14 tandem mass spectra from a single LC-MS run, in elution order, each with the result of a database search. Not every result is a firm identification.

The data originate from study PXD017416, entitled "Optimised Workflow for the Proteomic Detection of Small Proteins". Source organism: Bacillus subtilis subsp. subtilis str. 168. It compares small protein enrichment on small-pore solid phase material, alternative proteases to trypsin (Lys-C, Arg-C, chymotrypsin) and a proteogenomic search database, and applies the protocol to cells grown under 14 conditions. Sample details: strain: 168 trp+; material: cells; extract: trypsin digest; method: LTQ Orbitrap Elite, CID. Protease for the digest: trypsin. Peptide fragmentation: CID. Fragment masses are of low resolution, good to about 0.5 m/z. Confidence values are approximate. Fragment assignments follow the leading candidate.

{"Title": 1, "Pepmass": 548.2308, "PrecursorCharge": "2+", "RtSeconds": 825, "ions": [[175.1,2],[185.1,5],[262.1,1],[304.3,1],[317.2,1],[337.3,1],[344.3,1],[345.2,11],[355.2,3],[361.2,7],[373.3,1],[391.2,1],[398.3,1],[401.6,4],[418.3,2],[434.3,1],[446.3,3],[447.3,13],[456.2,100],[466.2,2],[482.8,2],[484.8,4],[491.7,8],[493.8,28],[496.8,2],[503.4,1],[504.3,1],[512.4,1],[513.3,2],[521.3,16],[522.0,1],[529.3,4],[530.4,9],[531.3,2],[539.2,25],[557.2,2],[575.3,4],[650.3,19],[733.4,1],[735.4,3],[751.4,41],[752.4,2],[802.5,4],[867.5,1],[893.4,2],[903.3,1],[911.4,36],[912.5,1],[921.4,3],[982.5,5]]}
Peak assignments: 175.1 y1 | 185.1 b2 | 304.3 y2 | 345.2 b3 | 361.2 y3 | 446.3 b4 | 447.3 y7-H2O++ | 456.2 y7++ | 491.7 y8++ | 521.3 y4 | 539.2 parent-H2O++ | 575.3 b5 | 650.3 y5 | 735.4 b6 | 751.4 y6 | 752.4 y6 isotope | 911.4 y7 | 912.5 y7 isotope | 921.4 b8 | 982.5 y8
Assignment: LAC(cam)TEC(cam)GER (prob. 0.99)
PTMs: carbamidomethylation on C3 and carbamidomethylation on C6 | Molecular formula: C41H70N14O17S2 | Theoretical neutral mass: 1094.4485 Da | Precursor error: -1.3 ppm | Share of listed intensity explained: 77% | Cleavage: one end was not made by the enzyme

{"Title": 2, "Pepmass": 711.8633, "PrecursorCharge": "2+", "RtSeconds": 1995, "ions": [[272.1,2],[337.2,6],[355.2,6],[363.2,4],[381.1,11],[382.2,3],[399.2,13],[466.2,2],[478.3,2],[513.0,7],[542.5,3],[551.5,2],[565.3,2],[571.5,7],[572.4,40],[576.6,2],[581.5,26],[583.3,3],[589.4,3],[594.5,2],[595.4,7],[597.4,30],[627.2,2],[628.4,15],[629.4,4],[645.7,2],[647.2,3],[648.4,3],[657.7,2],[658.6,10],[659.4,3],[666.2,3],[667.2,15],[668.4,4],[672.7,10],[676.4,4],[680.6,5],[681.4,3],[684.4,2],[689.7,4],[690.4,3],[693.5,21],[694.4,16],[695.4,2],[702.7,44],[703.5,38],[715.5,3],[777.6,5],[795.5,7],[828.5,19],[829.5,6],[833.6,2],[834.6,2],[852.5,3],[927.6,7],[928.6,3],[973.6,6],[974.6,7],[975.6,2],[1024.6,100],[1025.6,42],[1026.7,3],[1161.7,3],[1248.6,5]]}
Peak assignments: 381.1 b3-H2O | 399.2 b3 | 478.3 b4-H2O | 571.5 y5 | 572.4 y11-H2O++ | 581.5 y11++ | 595.4 b5 | 628.4 y6 | 629.4 y6 isotope | 690.4 b6-H2O | 702.7 parent-H2O++ | 715.5 y7 | 795.5 b7 | 828.5 y8 | 829.5 y8 isotope | 852.5 b8 | 927.6 y9 | 928.6 y9 isotope | 1024.6 y10 | 1025.6 y10 isotope | 1161.7 y11 | 1248.6 b12
Assignment: C(cam)THPVLSGPAVER (prob. 0.99)
PTMs: carbamidomethylation on C1 | Molecular formula: C60H99N19O19S | Theoretical neutral mass: 1421.7085 Da | Precursor error: +2.5 ppm | Share of listed intensity explained: 59% | Cleavage: one end was not made by the enzyme

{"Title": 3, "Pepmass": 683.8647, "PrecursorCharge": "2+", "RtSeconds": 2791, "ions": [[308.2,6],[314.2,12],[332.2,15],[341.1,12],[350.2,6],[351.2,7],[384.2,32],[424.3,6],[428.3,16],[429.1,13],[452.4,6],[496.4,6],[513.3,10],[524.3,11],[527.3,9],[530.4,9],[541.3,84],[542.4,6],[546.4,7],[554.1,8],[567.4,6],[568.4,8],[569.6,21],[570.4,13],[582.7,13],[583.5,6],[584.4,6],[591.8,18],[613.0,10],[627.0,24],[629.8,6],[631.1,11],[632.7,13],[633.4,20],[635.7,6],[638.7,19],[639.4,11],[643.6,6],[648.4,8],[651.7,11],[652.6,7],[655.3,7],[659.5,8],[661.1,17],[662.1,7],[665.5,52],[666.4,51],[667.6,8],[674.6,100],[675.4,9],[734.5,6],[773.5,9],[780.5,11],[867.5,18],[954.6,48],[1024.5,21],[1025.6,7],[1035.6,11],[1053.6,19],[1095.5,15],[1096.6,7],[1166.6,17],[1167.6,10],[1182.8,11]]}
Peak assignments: 314.2 b3 | 332.2 y2 | 527.3 y9++ | 546.4 y4 | 591.8 y10++ | 633.4 y5 | 674.6 parent-H2O++ | 734.5 b7 | 780.5 y6 | 867.5 y7 | 954.6 y8 | 1035.6 b10 or y9-H2O | 1053.6 y9
Assignment: IAEVSSFSVDK(cam)K (prob. 0.65) or IAEVSSFSVDKK(cam) (prob. 0.05) or something unlisted (prob. 0.30)
These differ only in where the modification sits.

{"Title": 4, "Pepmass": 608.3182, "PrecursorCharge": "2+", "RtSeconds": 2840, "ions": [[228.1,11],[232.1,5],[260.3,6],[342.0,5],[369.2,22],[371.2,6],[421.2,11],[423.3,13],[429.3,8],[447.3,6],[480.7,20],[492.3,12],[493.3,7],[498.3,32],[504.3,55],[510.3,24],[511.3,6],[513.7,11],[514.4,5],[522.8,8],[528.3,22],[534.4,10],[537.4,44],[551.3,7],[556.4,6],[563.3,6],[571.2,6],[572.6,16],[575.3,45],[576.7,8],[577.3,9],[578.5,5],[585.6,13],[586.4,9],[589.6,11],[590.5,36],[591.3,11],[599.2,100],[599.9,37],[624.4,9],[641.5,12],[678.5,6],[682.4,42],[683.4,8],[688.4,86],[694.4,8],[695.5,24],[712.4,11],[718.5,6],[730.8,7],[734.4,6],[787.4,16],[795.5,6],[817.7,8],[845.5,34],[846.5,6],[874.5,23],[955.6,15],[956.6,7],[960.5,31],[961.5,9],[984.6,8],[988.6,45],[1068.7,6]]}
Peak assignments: 228.1 b2 | 429.3 b4 | 447.3 y3 | 504.3 y4 | 510.3 b5-H2O | 528.3 b5 | 551.3 y10++ | 575.3 y5 | 599.2 parent-H2O++ | 624.4 b6-NH3 | 641.5 b6 | 688.4 y6 | 694.4 b7-H2O | 695.5 b7-NH3 | 712.4 b7 | 787.4 y7 | 874.5 y8 | 988.6 y9
Assignment: NLNSVLAGNE(cam)K (prob. 0.65) or NLNSVLAGNEK(cam) (prob. 0.05) or something unlisted (prob. 0.30)
These differ only in where the modification sits.

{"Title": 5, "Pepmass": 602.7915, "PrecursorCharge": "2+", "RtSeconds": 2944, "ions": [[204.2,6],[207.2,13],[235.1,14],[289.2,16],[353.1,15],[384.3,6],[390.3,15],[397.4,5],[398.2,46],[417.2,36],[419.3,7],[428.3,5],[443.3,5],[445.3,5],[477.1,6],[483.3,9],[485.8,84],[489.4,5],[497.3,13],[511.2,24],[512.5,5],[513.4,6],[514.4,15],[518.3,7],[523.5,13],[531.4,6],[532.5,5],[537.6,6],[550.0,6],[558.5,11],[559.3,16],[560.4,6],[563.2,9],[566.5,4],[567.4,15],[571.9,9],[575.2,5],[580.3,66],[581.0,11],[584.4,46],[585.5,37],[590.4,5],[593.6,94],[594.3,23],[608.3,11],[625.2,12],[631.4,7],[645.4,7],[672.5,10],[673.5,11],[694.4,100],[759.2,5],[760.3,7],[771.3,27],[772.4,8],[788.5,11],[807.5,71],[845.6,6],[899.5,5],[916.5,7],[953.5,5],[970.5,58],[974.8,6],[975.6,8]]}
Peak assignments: 207.2 a2 | 235.1 b2 | 289.2 y2 | 398.2 b3 | 417.2 y3 | 483.3 a4 | 485.8 y7++ | 511.2 b4 | 567.4 y8++ | 580.3 y4 | 593.6 parent-H2O++ | 608.3 b5-NH3 | 625.2 b5 | 694.4 y5 | 760.3 a6 | 771.3 b6-NH3 | 772.4 b6-NH3 isotope | 807.5 y6 | 899.5 b7-NH3 | 916.5 b7 | 953.5 y7-NH3 | 970.5 y7
Assignment: AYYLNYQNR (prob. 0.99)
PTMs: none | Molecular formula: C55H77N15O16 | Theoretical neutral mass: 1203.5673 Da | Precursor error: +1.0 ppm | Share of listed intensity explained: 64% | Cleavage: one end was not made by the enzyme

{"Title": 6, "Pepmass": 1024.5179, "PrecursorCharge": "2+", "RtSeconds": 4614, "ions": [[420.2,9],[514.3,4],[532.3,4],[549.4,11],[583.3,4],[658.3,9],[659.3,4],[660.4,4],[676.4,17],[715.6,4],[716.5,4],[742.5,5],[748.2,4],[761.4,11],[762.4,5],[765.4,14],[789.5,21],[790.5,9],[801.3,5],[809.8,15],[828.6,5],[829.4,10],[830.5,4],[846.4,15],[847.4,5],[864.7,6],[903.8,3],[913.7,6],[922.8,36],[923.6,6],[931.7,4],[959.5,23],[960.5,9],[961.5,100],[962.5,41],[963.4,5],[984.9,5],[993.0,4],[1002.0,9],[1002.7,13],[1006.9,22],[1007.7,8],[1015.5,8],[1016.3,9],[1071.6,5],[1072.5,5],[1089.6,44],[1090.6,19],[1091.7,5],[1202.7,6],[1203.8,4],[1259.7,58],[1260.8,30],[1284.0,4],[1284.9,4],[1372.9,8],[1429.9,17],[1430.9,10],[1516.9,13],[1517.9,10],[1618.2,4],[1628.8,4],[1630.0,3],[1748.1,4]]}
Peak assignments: 420.2 y4 | 514.3 b4-H2O | 549.4 y5 | 658.3 b6-H2O | 676.4 b6 | 715.6 y14++ | 761.4 a7 | 765.4 y7 | 789.5 b7 | 790.5 b7 isotope | 809.8 y16++ | 828.6 b8-H2O | 829.4 b8-NH3 | 830.5 b8-NH3 isotope | 846.4 b8 | 922.8 y18++ | 959.5 b9 | 960.5 b9 isotope | 961.5 y9 | 962.5 y9 isotope | 1015.5 parent-H2O++ | 1016.3 parent-NH3++ | 1071.6 y10-H2O | 1089.6 y10 | 1090.6 y10 isotope | 1202.7 y11 | 1203.8 y11 isotope | 1259.7 y12 | 1260.8 y12 isotope | 1372.9 y13 | 1429.9 y14 | 1430.9 y14 isotope | 1516.9 y15 | 1517.9 y15 isotope | 1628.8 b15
Assignment: (cam)-FPETSGIGIKPVSEEGTSR (prob. 0.90)
PTMs: carbamidomethylation on the N-terminus | Molecular formula: C88H142N24O32 | Theoretical neutral mass: 2047.0222 Da | Precursor error: -0.5 ppm | Share of listed intensity explained: 79%

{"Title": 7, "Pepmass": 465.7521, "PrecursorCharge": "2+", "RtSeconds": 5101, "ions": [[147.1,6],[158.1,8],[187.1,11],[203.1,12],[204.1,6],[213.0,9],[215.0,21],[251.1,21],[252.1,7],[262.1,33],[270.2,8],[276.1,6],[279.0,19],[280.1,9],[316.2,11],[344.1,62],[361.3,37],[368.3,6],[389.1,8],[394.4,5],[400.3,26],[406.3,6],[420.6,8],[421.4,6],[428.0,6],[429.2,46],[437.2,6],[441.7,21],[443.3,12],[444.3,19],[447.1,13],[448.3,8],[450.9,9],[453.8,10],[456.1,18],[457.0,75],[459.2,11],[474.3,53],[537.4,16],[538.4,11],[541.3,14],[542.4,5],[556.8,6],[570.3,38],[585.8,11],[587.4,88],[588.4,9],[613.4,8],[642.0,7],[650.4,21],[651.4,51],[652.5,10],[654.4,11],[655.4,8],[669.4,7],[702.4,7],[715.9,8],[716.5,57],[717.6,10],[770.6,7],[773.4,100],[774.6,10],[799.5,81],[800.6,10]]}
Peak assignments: 147.1 y1 | 158.1 b1 | 187.1 a2 | 215.0 b2 | 262.1 y2 | 316.2 a3 | 344.1 b3 | 361.3 y3 | 457.0 parent-H2O++ | 474.3 y4 | 570.3 b5 | 587.4 y5 | 588.4 y5 isotope | 669.4 b6 | 716.5 y6 | 717.6 y6 isotope | 773.4 y7 | 774.6 y7 isotope
Assignment: (+26)-MGEIIVDK (prob. 0.85) or something unlisted (prob. 0.15)
PTMs: an acetaldehyde adduct on the N-terminus | Theoretical neutral mass: 929.4892 Da | Precursor error: +0.5 ppm | Share of listed intensity explained: 50%

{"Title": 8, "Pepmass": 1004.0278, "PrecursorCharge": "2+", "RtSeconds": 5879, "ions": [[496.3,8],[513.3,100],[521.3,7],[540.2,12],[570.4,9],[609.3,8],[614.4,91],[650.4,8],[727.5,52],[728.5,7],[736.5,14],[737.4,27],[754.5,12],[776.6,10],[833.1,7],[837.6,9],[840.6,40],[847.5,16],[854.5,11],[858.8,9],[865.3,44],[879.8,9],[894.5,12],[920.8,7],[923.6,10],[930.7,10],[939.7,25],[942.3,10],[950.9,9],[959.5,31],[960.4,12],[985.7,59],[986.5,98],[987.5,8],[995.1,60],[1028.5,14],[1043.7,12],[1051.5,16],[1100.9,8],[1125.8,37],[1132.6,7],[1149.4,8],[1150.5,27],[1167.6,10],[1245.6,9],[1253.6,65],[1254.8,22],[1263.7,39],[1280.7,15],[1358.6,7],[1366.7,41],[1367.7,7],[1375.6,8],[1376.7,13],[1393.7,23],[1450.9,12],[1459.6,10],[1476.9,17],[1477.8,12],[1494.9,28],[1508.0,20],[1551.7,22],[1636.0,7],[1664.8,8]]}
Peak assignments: 496.3 y4-NH3 | 513.3 y4 | 540.2 b5-NH3 | 614.4 y5 | 727.5 y6 | 728.5 y6 isotope | 736.5 b7-NH3 | 754.5 y14++ | 840.6 y7 | 854.5 a8 | 939.7 y8 | 995.1 parent-H2O++ | 1051.5 b10-NH3 | 1125.8 y10 | 1150.5 b11-NH3 | 1167.6 b11 | 1254.8 y11 | 1263.7 b12-NH3 | 1280.7 b12 | 1375.6 b13-H2O | 1376.7 b13-NH3 | 1393.7 b13 | 1450.9 y13 | 1476.9 b14-H2O | 1477.8 b14-H2O isotope | 1494.9 b14 | 1508.0 y14 | 1636.0 y15
Assignment: (cam)-QADQGPVEGEVILTPIQR (prob. 0.35) or QAD(cam)QGPVEGEVILTPIQR (prob. 0.15) or something unlisted (prob. 0.50)
These differ only in where the modification sits.

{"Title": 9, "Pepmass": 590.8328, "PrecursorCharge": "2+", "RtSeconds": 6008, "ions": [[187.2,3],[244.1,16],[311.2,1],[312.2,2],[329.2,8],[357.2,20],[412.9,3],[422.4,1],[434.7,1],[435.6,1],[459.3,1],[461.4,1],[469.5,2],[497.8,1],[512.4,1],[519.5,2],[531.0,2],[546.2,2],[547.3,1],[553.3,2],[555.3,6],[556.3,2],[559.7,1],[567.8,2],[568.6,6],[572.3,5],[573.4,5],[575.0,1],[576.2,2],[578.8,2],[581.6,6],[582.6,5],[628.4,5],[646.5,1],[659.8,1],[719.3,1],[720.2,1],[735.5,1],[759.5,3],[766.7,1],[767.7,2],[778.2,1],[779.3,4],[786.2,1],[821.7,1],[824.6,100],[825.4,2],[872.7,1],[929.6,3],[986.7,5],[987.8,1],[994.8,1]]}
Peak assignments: 187.2 b2 | 244.1 b3 | 329.2 a4 | 357.2 b4 | 412.9 y8++ | 469.5 y9++ | 553.3 b6 | 628.4 y6 | 824.6 y8 | 825.4 y8 isotope
Assignment: DAGLPVPDGVLK (prob. 0.75) or something unlisted (prob. 0.25)

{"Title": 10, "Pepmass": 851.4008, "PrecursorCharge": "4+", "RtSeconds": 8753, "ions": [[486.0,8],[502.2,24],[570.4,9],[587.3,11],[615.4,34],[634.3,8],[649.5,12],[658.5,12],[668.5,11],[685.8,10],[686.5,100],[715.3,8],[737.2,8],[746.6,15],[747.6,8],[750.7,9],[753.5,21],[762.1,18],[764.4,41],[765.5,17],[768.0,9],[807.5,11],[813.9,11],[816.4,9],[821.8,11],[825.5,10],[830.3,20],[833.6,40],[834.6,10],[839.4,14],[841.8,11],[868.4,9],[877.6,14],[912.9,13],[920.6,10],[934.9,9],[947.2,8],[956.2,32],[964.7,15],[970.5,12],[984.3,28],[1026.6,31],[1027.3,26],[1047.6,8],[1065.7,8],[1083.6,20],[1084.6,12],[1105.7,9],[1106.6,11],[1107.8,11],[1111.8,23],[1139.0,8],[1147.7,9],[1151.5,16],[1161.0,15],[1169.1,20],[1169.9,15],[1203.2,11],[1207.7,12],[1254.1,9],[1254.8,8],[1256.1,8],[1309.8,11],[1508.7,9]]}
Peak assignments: 486.0 b8++ | 502.2 y4 | 649.5 y5 | 746.6 y13++ or y6-H2O | 753.5 b13++ | 764.4 y6 | 765.5 y6 isotope | 877.6 y7 | 956.2 b17++ | 964.7 y8 | 970.5 b8 | 1047.6 y19++ or y9-H2O | 1065.7 y9 | 1083.6 b9 | 1084.6 b9 isotope | 1254.8 b23-H2O++ | 1309.8 b11 | 1508.7 b27++
Assignment: EHTAC(cam)EIELPEPVSN(deam)GFPDVDTSIDFDVLR (prob. 0.45) or EHTAC(cam)EIELPEPVSNGFPDVDTSIDFDVLR as its M+1 isotope (prob. 0.35) or something unlisted (prob. 0.20)
The extra dalton could be deamidation or an isotope peak.

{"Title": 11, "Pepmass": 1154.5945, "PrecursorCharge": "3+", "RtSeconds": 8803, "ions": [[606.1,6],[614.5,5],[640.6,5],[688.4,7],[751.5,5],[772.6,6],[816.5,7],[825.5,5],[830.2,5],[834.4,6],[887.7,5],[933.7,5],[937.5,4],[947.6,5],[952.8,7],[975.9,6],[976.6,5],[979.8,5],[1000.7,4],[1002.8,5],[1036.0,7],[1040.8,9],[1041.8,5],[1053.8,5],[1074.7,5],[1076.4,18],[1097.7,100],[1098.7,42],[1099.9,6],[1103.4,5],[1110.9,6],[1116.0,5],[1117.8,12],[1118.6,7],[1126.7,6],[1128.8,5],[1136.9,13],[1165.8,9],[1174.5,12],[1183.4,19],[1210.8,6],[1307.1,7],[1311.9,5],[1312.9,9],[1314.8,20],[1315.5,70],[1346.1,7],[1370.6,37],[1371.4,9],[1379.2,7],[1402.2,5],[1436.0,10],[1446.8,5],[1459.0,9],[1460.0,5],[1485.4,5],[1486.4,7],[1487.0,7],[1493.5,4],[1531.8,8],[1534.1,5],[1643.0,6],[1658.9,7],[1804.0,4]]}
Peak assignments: no assignments
Assignment: no confident match

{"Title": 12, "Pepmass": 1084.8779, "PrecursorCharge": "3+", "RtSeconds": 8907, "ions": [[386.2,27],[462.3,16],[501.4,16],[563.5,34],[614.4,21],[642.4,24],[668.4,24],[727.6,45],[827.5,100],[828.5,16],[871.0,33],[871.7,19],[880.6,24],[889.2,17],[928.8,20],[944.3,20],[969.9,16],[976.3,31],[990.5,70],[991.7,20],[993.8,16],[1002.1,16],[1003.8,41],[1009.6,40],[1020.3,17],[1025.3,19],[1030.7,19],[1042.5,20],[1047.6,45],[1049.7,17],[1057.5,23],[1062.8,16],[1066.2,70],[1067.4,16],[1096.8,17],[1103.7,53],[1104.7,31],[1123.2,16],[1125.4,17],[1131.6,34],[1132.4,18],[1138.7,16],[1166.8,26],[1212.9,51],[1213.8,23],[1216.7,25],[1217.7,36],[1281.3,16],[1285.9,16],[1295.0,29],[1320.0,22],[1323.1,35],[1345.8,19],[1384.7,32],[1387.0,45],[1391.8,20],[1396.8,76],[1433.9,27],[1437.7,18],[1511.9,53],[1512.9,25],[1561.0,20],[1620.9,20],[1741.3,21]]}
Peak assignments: 386.2 y3 | 614.4 y5 | 727.6 y6 | 871.0 y14++ | 928.8 y15++ | 1003.8 y8 | 1125.4 b21++ | 1166.8 y9 | 1212.9 b12 | 1213.8 b12 isotope | 1295.0 y10 | 1320.0 b24++ | 1384.7 b25++ or y24++ | 1396.8 b14 | 1433.9 b26++ | 1511.9 b15 | 1512.9 b15 isotope
Assignment: ALGIEGGC(cam)NVQLALDPDSFQYYIIEVNPR as its M+1 isotope (prob. 0.90)
PTMs: carbamidomethylation on C8 | Molecular formula: C145H223N37O46S | Theoretical neutral mass: 3250.5969 Da | Share of listed intensity explained: 31%

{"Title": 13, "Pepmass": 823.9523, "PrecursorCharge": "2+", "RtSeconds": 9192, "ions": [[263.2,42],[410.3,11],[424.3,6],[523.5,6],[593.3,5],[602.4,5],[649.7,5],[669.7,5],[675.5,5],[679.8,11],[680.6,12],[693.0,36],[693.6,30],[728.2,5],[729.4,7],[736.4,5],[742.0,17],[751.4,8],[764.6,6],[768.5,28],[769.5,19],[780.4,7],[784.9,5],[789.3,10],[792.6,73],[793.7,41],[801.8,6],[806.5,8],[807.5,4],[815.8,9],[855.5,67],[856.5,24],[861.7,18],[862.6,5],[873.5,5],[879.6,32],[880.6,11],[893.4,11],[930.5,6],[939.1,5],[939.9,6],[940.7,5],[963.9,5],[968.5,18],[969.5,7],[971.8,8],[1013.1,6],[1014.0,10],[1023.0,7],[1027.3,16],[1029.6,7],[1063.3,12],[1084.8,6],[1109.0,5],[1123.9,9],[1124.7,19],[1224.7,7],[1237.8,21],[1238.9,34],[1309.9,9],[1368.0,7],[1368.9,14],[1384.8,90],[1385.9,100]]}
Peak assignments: 263.2 y2 | 410.3 y3 | 424.3 b5 | 523.5 b6 | 751.4 y6-NH3 | 764.6 a9 | 768.5 y6 | 792.6 b9 | 793.7 b9 isotope | 855.5 y7 | 856.5 y7 isotope | 861.7 b10-H2O | 879.6 b10 | 880.6 b10 isotope | 968.5 y8 | 969.5 y8 isotope | 1123.9 b12 | 1124.7 y10 | 1237.8 b13 | 1384.8 b14
Assignment: VPAGVVGVISPFNFPF (prob. 0.99)
PTMs: none | Molecular formula: C82H119N17O19 | Theoretical neutral mass: 1645.8868 Da | Precursor error: +2.0 ppm | Share of listed intensity explained: 51% | Cleavage: one end was not made by the enzyme

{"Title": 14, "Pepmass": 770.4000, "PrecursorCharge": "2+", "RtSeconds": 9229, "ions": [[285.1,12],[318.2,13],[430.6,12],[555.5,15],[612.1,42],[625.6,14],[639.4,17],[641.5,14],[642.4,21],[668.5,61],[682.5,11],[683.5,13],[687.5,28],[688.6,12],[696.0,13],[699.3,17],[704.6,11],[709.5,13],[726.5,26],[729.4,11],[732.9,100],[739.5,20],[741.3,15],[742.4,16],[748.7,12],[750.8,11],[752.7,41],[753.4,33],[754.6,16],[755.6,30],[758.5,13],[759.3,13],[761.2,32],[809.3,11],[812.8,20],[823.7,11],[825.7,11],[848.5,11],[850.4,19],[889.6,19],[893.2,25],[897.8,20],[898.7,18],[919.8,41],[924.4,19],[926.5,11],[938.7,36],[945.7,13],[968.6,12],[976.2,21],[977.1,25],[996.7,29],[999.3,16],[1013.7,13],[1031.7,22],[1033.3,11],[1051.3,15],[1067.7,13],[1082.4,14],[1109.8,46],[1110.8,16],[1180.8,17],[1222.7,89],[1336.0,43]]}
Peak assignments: 285.1 b2 | 318.2 y3 | 625.6 b5-NH3 | 642.4 b5 | 739.5 b6 | 761.2 parent-H2O++ | 996.7 b8 | 1013.7 y9 | 1109.8 b9 | 1110.8 b9 isotope | 1222.7 b10 | 1336.0 b11
Assignment: (cam)-NLLEDPEQLLLEG (prob. 0.65) or something unlisted (prob. 0.35)